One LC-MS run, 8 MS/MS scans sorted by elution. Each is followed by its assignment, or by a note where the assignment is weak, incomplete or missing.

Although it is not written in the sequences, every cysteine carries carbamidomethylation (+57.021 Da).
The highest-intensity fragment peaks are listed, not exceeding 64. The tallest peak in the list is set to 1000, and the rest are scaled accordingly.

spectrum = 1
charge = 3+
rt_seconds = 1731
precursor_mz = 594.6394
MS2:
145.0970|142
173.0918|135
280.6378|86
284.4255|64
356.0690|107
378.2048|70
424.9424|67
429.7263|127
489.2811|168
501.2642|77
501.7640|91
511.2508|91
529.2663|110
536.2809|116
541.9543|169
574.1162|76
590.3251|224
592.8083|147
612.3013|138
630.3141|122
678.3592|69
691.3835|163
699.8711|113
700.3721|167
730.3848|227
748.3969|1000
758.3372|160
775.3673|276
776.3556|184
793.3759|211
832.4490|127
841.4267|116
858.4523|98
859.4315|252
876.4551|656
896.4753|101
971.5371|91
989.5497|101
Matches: {"TAENLTYLQGTTNVTR": "99%"}
Ions assigned:
a2: 145.0970
b2: 173.0918
int. LTY: 378.2048
y8-H2O++: 429.7263
y4: 489.2811
b5-H2O: 511.2508
b5: 529.2663
y5: 590.3251
b6-H2O: 612.3013
b6: 630.3141
y6: 691.3835
y7-H2O: 730.3848
y7: 748.3969
b7-H2O: 775.3673
b7-NH3: 776.3556
b7: 793.3759
y8-H2O: 858.4523
y8-NH3: 859.4315
y8: 876.4551
y9-H2O: 971.5371
y9: 989.5497

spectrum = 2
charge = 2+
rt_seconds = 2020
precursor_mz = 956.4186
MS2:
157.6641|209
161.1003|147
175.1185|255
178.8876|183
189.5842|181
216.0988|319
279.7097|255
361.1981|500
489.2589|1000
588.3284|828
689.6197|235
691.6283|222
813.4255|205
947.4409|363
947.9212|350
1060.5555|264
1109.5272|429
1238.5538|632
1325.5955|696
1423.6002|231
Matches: {"NTENQSEDCFVVQWR": "99%"}
Ions assigned:
y1: 175.1185
b2: 216.0988
y2: 361.1981
y3: 489.2589
y4: 588.3284
parent-NH3++: 947.9212
y8: 1109.5272
y9: 1238.5538
y10: 1325.5955
b12: 1423.6002

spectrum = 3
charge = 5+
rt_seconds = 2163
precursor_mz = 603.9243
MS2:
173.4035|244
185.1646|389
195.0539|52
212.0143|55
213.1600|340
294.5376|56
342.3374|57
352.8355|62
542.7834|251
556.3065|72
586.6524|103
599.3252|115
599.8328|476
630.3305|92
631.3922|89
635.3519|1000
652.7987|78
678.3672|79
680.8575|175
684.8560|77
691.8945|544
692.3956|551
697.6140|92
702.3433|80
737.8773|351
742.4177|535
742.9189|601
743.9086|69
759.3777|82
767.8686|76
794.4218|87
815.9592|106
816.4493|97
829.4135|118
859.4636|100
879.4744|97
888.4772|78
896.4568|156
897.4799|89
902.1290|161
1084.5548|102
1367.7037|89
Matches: {"VLVGAYDHTIATGSFTLASTLHETVAGRK": "90%"}
Ions assigned:
a2: 185.1646
b2: 213.1600
y10++: 556.3065
y11++: 599.8328
y6: 631.3922
y12++: 635.3519
y13++: 691.8945
y13++ isotope: 692.3956
y14++: 742.4177
y14++ isotope: 742.9189
y15++: 815.9592
b24+++: 829.4135
y16++: 859.4636
y8-H2O: 879.4744
y8: 897.4799
y26+++: 902.1290
b14-H2O: 1367.7037

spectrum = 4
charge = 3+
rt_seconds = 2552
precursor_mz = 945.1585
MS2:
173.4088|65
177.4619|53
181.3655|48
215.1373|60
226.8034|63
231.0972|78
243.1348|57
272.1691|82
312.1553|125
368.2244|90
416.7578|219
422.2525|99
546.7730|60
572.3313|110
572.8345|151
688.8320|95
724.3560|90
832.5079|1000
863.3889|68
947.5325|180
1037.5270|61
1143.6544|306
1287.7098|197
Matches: {"EIAYESGLEVVDAAVGSPVDPPPAVVPR": "90%"}
Ions assigned:
a2: 215.1373
b2: 243.1348
y2: 272.1691
int. PVD: 312.1553
y8++: 416.7578
y11++: 572.3313
y11++ isotope: 572.8345
y8: 832.5079
y9: 947.5325
y11: 1143.6544
y13: 1287.7098

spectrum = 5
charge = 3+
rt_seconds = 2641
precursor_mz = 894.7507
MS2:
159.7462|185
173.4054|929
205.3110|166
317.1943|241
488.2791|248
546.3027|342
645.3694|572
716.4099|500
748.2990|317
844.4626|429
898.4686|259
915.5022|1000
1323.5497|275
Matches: {"EPM[Oxidation]SWTPVTDYSDEIAQAVQTAAR": "90%"}
Ions assigned:
y3: 317.1943
y5: 546.3027
y6: 645.3694
y7: 716.4099
b6: 748.2990
y8: 844.4626
y9-NH3: 898.4686
y9: 915.5022
b11: 1323.5497

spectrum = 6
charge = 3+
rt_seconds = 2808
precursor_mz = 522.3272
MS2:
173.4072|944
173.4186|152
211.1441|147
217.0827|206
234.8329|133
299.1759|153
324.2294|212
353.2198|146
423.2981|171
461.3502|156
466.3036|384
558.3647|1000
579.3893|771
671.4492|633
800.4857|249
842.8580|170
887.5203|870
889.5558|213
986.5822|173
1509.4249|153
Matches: {"LAAPLIVSELGAIGIK": "90%"}
Ions assigned:
int. PL: 211.1441
int. SE: 217.0827
int. PLI: 324.2294
b4: 353.2198
int. PLIV: 423.2981
b5: 466.3036
y6: 558.3647
b6: 579.3893
y7: 671.4492
y8: 800.4857
y9: 887.5203
y10: 986.5822

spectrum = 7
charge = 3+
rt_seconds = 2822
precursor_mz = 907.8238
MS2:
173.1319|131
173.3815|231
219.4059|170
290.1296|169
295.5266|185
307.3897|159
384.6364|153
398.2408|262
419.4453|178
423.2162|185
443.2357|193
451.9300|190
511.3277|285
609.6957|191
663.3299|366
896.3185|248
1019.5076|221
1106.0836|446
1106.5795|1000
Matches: {"LNVAIPPSSSPSILGVLGGDLAGYPNGR": "60%"}
Ions assigned:
b4: 398.2408
y4: 443.2357
b5: 511.3277
y6: 663.3299
y10: 1019.5076
y23++: 1106.0836
y23++ isotope: 1106.5795

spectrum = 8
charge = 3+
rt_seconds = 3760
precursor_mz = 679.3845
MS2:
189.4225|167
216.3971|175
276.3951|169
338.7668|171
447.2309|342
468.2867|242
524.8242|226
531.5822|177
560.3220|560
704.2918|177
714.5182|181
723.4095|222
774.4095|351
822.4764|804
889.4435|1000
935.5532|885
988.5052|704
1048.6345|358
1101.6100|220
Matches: {"LPVEQGVVILVDDVIQSGR": "90%"}
Ions assigned:
y4: 447.2309
y5: 560.3220
b7: 723.4095
y7: 774.4095
b8: 822.4764
y8: 889.4435
b9: 935.5532
y9: 988.5052
b10: 1048.6345
y10: 1101.6100

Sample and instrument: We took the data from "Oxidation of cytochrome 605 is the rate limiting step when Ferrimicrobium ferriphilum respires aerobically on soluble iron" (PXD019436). The sample analysed here came from Ferrimicrobium acidiphilum DSM 19497. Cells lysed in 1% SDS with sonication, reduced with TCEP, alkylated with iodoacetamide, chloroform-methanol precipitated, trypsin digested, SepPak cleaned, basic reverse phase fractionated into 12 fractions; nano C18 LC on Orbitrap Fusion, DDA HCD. Sample conditions: strain: DSM 19497; material: cells. The digest was prepared with trypsin. Instrument = Orbitrap Fusion; fragmentation = HCD.